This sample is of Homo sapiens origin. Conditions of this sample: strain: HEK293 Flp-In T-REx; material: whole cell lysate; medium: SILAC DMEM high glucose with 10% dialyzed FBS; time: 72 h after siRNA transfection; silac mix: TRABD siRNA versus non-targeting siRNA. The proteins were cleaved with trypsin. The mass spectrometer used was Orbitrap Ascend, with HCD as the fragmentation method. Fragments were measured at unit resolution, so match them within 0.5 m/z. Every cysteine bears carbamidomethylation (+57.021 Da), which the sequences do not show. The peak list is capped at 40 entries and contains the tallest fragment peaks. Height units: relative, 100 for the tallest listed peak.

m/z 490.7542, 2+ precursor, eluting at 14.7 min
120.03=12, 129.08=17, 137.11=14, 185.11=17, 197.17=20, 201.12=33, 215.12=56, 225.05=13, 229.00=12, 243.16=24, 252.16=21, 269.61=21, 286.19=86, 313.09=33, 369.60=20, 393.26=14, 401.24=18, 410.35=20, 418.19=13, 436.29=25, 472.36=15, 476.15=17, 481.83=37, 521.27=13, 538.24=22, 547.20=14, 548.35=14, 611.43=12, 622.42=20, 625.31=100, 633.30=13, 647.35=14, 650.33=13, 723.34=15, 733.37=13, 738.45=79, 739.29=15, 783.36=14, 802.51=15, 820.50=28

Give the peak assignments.
185.11  y1
286.19  y2
401.24  y3
538.24  y4
269.61  y4++
625.31  y5
313.09  y5++
738.45  y6
243.16  b2
521.27  y4-NH3
225.05  b2-H2O
215.12  a2
481.83  p-H2O++
739.29  y6 isotope

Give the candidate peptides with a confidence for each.
EIISHDTR[+10.0083] - high, 99%